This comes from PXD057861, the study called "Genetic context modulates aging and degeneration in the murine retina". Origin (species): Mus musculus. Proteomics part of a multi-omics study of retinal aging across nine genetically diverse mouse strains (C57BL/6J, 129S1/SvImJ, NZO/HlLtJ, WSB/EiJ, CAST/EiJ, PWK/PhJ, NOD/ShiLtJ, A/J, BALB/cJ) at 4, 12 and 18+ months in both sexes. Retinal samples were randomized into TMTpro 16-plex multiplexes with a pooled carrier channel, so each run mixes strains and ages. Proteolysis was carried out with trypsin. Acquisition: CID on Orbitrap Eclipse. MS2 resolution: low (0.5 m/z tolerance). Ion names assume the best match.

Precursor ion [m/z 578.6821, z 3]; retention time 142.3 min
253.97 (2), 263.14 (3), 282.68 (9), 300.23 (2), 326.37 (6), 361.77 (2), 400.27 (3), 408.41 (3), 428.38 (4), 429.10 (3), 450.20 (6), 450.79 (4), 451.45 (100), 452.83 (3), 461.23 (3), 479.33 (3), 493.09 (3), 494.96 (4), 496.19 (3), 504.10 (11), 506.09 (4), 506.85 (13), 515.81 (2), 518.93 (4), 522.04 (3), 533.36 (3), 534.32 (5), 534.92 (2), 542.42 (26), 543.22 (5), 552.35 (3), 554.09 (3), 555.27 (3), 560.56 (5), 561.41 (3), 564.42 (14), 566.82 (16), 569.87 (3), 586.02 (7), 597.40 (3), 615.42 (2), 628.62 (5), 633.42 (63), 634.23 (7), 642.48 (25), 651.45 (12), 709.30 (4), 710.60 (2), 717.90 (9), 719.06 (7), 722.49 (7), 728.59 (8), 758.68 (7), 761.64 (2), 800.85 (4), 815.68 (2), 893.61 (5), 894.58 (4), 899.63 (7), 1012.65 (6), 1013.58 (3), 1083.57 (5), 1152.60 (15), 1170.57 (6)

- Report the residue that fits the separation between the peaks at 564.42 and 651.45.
  Peak-to-peak difference 87.03; matches serine (S), residue mass 87.03.

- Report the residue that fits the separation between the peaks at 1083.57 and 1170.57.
  The peaks are 87.00 apart, matching serine (S) with residue mass 87.03.

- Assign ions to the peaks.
  y2++ 282.68, b3+ 300.23, y1+ 451.45, y7++ 504.10, b10++ 506.85, b11++ 542.42, y8++ 560.56, y2+ 564.42, b6-H2O+ 597.40, b6+ 615.42, b13-H2O++ or y3-H2O+ 633.42, b13++ 642.48, y3+ 651.45, y11++ 717.90, y4+ 722.49, b7+ 728.59, b9+ 899.63, b10+ 1012.65, b10+ isotope 1013.58, b11+ 1083.57, b12-H2O+ 1152.60, b12+ 1170.57

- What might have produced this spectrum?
  ISVSDLINGIASLK[TMTpro]
Confidence: almost certain